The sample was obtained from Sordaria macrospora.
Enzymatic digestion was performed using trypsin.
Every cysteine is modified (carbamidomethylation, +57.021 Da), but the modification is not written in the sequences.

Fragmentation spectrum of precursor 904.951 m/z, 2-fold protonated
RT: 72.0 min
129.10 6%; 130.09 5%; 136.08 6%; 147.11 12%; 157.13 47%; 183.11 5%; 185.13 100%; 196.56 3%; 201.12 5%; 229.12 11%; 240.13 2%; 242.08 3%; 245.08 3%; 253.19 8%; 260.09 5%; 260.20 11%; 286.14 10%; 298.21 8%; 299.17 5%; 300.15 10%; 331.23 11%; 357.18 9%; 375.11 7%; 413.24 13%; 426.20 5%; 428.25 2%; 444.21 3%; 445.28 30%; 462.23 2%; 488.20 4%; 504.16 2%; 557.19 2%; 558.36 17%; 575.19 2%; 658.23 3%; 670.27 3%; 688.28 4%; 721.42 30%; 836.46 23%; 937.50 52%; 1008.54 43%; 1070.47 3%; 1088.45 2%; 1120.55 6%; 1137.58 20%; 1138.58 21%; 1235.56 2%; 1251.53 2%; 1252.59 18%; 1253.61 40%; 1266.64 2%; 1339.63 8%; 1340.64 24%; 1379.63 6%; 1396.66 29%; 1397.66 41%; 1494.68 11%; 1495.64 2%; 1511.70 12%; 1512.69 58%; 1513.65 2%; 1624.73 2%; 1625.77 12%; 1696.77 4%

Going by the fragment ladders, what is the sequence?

The precursor's neutral mass is 1807.887 Da, given m/z 904.951 and charge 2+.

Series: y; read from: C-terminus; start: water plus a proton (19.018):
y1 147.11: +128.09 = K
y2 260.20: +113.09 = L/I
y3 331.23: +71.03 = A
y4 445.28: +114.05 = N
y5 558.36: +113.08 = L/I
y6 721.42: +163.06 = Y
y7 836.46: +115.04 = D
y8 937.50: +101.04 = T
y9 1008.54: +71.04 = A
y10 1137.58: +129.04 = E
y11 1252.59: +115.01 = D
y12 1339.63: +87.04 = S
y13 1396.66: +57.03 = G
y14 1511.70: +115.04 = D
End of the y ladder to MH+: 297.19 = an open gap

Here is the b series, read from the N-terminus and starting from a proton (1.007):
b2 185.13: +184.12 = a gap that may be A + L/I (this step gives no order)
b3 298.21: +113.08 = L/I
b4 413.24: +115.03 = D
b ion 1251.53: +838.29 = an open gap

That gives <gap 184.12>LDGSDEATDYLNALK; these steps do not settle the rest. Read L as L or I.

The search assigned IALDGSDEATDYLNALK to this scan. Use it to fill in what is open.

Gap 184.12 -> IA (184.121)
Peptide mass: 1807.884 Da (calculated).

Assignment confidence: 99%
Annotated peaks:
129.10: y1-H2O
130.09: y1-NH3
136.08: Y immonium
147.11: y1
157.13: a2
185.13: b2
201.12: LD-CO internal
229.12: LD internal
242.08: DGS-H2O internal
245.08: DE internal
260.09: DGS internal
260.20: y2
286.14: LDG internal
298.21: b3
299.17: LNA internal
300.15: ALD internal
331.23: y3
357.18: ALDG internal
375.11: DGSD internal
413.24: b4
428.25: y4-NH3
445.28: y4
462.23: YLNA internal
558.36: y5
721.42: y6
836.46: y7
937.50: y8
1008.54: y9
1070.47: b11-H2O
1120.55: y10-NH3
1137.58: y10
1138.58: y10+i
1235.56: y11-NH3
1251.53: b12
1252.59: y11
1339.63: y12
1379.63: y13-NH3
1396.66: y13
1397.66: y13+i
1494.68: y14-NH3
1511.70: y14